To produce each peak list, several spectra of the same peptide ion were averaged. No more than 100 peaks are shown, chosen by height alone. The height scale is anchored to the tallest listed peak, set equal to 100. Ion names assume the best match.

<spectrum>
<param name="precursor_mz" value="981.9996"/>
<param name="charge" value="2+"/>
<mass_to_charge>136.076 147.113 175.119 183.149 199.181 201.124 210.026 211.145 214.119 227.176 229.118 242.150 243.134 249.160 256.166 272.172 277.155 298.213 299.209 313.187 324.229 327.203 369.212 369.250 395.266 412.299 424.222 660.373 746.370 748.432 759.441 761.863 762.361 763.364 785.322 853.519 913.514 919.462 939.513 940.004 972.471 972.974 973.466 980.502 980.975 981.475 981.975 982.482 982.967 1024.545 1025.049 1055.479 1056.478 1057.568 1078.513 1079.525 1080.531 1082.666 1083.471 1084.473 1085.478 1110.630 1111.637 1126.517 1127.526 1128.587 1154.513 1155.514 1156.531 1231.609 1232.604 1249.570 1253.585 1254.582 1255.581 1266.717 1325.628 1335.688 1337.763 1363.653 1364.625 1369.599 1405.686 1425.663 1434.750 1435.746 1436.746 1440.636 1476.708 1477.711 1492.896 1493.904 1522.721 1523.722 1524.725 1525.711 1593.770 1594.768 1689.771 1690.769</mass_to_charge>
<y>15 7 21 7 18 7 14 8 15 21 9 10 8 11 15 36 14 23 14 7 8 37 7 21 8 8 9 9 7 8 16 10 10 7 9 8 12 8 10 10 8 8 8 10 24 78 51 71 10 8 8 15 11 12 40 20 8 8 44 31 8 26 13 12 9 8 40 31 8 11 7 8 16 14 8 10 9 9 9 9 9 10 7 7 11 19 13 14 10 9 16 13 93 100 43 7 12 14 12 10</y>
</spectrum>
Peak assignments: 175.12 y1; 1523.72 y14; 762.36 y14^2; 227.18 b2; 298.21 b3; 369.25 b4; 199.18 a2; 136.08 imm. Y; 1524.73 y14 iso1; 1525.71 y14 iso2
Suggested sequence: LIAAAPTAVAPEESGFY[Nitrosyl]AR (90%)
Monoisotopic mass: 1961.9847 Da; Intensity explained: 17%; Protein: Thioredoxin/glutathione peroxidase BtuE (btuE, P06610); Residues: 111-129; Taxon: Escherichia coli; Order taken from the database: P6-A18

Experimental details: The sample derives from Escherichia coli. Method used for fragmentation: HCD.